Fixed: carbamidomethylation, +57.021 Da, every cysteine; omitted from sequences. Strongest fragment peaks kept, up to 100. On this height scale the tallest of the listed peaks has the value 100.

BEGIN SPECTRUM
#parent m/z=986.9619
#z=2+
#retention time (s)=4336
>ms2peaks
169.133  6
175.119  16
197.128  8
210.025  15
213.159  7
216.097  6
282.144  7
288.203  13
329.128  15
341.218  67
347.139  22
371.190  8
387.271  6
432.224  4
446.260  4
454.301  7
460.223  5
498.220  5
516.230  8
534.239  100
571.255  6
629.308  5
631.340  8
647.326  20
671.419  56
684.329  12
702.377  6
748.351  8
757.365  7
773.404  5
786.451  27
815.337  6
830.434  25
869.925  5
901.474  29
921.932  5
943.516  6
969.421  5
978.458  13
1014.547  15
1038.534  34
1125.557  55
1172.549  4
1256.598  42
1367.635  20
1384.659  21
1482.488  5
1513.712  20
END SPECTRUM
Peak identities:
175.119 → y1 +R
288.203 → y2 +L
387.271 → y3 +V
671.419 → y6 +GNL
786.451 → y7 +N(+0.98)
901.474 → y8 +D
1038.534 → y9 +H
1125.557 → y10 +S
1256.598 → y11 +M
1384.659 → y12 +Q
1513.712 → y13 +E
757.365 → y13(2+)
347.139 → b3 +MSQ
460.223 → b4 +L
1367.635 → y12-17
684.329 → y12-17(2+)
748.351 → y13-18(2+)
329.128 → b3-18
571.255 → b5-18
978.458 → precursor-17(2+)
213.159 → int LV
216.097 → int SQ
371.190 → int QLE
Suggested sequence: MSQLEQMSHDN(+0.98)GNLVLR (high, 99%)
Modified residues: deamidation on N11; Monoisotopic mass: 1971.9142 Da; Mass error: -2.5 ppm; Backbone bonds with an ion: 12 of 16; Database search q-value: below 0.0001; Species: Salmo salar; Precursor neutral mass: 1971.909 Da; Order taken from the database: M1-Q3, G12-L14

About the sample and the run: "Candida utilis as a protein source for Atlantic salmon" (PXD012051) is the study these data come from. Derived from Salmo salar. Sample conditions: material: blood plasma. The proteins had been digested by trypsin. Note that the instrument was Q Exactive.